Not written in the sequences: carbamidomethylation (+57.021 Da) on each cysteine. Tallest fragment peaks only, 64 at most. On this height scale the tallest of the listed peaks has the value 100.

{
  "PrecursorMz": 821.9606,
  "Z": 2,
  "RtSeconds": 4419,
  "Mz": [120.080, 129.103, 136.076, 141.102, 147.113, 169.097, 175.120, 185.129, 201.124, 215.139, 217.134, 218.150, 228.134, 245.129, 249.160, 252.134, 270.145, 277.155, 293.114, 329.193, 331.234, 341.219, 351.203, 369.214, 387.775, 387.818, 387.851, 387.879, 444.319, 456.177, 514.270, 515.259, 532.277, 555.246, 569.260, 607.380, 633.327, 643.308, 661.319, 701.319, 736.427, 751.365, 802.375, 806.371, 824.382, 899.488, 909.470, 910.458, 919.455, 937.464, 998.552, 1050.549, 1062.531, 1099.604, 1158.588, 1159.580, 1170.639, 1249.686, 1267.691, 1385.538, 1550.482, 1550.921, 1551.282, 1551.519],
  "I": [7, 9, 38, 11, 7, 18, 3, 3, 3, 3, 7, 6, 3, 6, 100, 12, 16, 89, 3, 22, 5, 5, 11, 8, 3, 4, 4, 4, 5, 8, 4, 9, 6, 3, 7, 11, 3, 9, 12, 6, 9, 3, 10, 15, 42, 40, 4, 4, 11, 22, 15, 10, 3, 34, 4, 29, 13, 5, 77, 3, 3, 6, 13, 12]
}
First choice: YLVPATVYEYIIAK
Reliability: almost certain
Alternative assignments: nothing close
PTMs: none | Mass error: +3.0 ppm | Bond coverage: 12 of 13 | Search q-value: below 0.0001 | Order not fixed by the main ion series: Y1-L2
Peak labels: 147.113: y_1+ +K; 218.150: y_2+ +A; 331.234: y_3+ +I; 444.319: y_4+ +I; 607.380: y_5+ +Y; 736.427: y_6+ +E; 899.488: y_7+ +Y; 998.552: y_8+ +V; 1099.604: y_9+ +T; 1170.639: y_10+ +A; 1267.691: y_11+ +P; 277.155: b_2+ +YL; 129.103: y_1-H2O+; 201.124: y_2-NH3+; 1249.686: y_11-H2O+; 249.160: a_2+; 141.102: int PA-CO; 169.097: int PA; 185.129: int IA; 252.134: int PAT-H2O; 270.145: int PAT; 293.114: int YE; 369.214: int VPAT; 456.177: int YEY; 532.277: int PATVY; 555.246: int VYEY; 569.260: int YEYI; 661.319: int PATVYE; 136.076: immonium Y

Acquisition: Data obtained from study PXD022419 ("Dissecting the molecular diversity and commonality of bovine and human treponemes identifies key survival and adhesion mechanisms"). Sample conditions: organism: Treponema phagedenis; material: cell pellet. Proteins were cut into peptides with trypsin. Acquired on Q Exactive.